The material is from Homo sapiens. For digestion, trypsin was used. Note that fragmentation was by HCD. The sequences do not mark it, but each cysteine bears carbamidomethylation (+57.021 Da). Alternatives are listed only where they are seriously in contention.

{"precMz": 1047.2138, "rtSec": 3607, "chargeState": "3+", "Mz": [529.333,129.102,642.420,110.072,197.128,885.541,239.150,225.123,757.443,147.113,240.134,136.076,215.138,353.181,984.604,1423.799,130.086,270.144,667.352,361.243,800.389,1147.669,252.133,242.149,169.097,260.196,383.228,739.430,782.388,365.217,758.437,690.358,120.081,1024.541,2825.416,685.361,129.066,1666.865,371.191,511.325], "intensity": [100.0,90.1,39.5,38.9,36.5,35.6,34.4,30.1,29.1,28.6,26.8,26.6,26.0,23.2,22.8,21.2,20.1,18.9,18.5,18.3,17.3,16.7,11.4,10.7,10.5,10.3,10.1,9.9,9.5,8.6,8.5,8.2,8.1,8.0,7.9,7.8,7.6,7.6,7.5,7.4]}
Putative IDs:
#1 ELQKWDFIHMIQM[Oxidation]LYYVKDIPATLK, 50%
#2 ELQKWDFIHM[Oxidation]IQMLYYVKDIPATLK, 45%
These differ only in where the modification sits.
From protein: Histamine N-methyltransferase (HNMT, P50135)
Position in protein: 132-156
Measured neutral mass: 3138.620 Da
Annotated peaks, assuming the first: 110.072 -> imm. H, 120.081 -> imm. F, 129.102 -> y1-H2O, 130.086 -> y1-NH3, 136.076 -> imm. Y, 147.113 -> y1, 169.097 -> internal PA, 215.138 -> a2, 225.123 -> b2-H2O, 242.149 -> internal LQ, 252.133 -> internal PAT-H2O, 260.196 -> y2, 270.144 -> internal PAT, 353.181 -> b3-H2O, 361.243 -> y3, 371.191 -> b3, 383.228 -> internal IPAT, 511.325 -> y5-H2O, 529.333 -> y5, 642.420 -> y6, 667.352 -> b5-H2O, 685.361 -> b5, 739.430 -> y7-H2O, 757.443 -> y7, 782.388 -> b6-H2O, 800.389 -> b6, 885.541 -> y8, 984.604 -> y9, 1147.669 -> y10, 1423.799 -> y12